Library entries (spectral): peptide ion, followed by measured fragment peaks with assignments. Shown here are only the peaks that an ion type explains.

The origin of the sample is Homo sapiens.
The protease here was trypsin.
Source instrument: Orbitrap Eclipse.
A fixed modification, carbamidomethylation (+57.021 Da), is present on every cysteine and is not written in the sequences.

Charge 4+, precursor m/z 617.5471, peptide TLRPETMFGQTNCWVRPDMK
120.080|64 imm F, 130.086|7 y(1)-NH3, 147.112|5 y(1), 186.087|8 internal-GQ, 187.144|6 a(2), 215.138|8 b(2)
278.153|56 y(2), 349.696|9 b(6)++, 371.241|11 b(3), 415.215|7 b(7)++, 488.752|5 b(8)++, 490.233|15 y(4)
546.264|5 y(8)++, 546.763|5 y(8)++ isotope, 597.333|19 b(5), 603.276|6 y(9)++, 646.335|22 y(5), 653.806|38 y(10)++
670.391|6 a(6), 680.370|28 b(6)-H2O, 698.383|78 b(6), 708.832|7 y(11)-H2O++, 709.323|22 y(11)-NH3++, 717.833|8 y(11)++
737.836|21 y(12)-NH3++, 745.407|10 y(6), 746.347|78 y(12)++, 801.431|26 a(7), 819.880|51 y(13)++, 829.424|100 b(7)
931.478|13 y(7), 976.492|13 b(8), 1033.514|7 b(9), 1091.518|11 y(8), 1205.556|14 y(9), 1306.601|11 y(10)
Confidence: 99%

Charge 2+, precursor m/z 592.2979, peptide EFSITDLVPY
86.096|4 imm L/I, 120.080|5 imm F, 136.074|2 imm Y, 201.123|3 internal-SI, 229.118|3 internal-DL, 277.120|2 b(2)
279.134|100 y(2), 328.188|2 internal-DLV, 330.167|5 internal-ITD, 346.138|3 b(3)-H2O, 364.149|2 b(3), 429.236|4 internal-TDLV
459.222|5 b(4)-H2O, 675.296|3 b(6)-H2O, 693.314|5 b(6), 788.380|3 b(7)-H2O, 806.396|3 b(7)
Confidence: 99%

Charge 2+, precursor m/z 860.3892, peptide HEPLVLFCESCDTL
110.071|18 imm H, 233.150|25 y(2), 249.099|18 b(2)-H2O, 267.109|100 b(2), 377.113|28 internal-CES, 477.246|26 b(4)
576.314|85 b(5), 689.398|70 b(6), 836.470|79 b(7), 996.489|26 b(8), 1125.540|46 b(9), 1212.573|42 b(10)
1487.625|34 b(12)
Confidence: 99%